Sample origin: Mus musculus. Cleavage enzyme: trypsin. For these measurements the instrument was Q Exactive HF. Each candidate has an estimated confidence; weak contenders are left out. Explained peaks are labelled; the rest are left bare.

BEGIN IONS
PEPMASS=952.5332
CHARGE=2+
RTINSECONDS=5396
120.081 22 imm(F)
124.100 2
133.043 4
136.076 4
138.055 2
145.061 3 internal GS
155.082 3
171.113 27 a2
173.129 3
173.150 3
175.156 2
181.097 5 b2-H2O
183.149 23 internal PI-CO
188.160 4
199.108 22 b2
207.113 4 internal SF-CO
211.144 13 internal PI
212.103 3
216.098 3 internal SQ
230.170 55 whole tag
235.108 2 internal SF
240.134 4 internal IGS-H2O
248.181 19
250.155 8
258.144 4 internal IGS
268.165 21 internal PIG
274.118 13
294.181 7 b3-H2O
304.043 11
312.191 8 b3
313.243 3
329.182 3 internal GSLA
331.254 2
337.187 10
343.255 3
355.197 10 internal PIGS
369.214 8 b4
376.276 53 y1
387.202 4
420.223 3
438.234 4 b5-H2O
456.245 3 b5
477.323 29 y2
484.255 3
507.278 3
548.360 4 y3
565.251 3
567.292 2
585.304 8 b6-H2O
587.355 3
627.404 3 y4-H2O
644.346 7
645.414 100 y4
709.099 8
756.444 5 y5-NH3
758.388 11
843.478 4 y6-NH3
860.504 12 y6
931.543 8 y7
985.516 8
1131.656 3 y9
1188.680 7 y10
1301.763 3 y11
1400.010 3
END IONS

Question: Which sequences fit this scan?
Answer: TPIGSFLGSLASQPATK[TMT6plex], very high, 99%